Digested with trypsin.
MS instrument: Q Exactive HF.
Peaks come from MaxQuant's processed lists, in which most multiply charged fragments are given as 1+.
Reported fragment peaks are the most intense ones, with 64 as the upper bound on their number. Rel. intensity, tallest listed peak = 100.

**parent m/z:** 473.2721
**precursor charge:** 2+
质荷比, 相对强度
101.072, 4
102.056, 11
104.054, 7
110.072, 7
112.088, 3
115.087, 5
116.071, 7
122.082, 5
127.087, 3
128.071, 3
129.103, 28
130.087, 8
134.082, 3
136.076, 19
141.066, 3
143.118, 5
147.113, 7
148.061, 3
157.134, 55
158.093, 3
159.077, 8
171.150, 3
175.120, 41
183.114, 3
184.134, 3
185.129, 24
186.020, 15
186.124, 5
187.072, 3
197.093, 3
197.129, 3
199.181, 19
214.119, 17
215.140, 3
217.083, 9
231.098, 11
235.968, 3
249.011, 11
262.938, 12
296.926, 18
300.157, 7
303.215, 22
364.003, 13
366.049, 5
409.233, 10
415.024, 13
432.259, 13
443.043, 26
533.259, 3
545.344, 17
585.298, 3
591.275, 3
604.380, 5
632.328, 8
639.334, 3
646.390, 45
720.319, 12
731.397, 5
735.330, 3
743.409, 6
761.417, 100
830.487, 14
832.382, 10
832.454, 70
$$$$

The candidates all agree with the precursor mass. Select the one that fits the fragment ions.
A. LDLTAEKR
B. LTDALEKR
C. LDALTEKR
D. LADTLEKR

Choice D, LADTLEKR. Matches (b and y ions) = 4 for A, 7 for B, 6 for C and 9 for D.

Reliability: 99%
Labelled peaks:
* 175.120 = y1 +R
* 303.215 = y2 +K
* 432.259 = y3 +E
* 545.344 = y4 +L
* 646.390 = y5 +T
* 761.417 = y6 +D
* 832.454 = y7 +A
* 185.129 = b2 +LA
* 300.157 = b3 +D
* 158.093 = y1-NH3
* 743.409 = y6-H2O
* 157.134 = a2
* 159.077 = AD-CO internal
* 187.072 = AD internal
* 197.129 = TL-H2O internal
* 215.140 = TL internal
* 217.083 = DT internal
* 102.056 = imm(E)
* 112.088 = imm(R-NH3)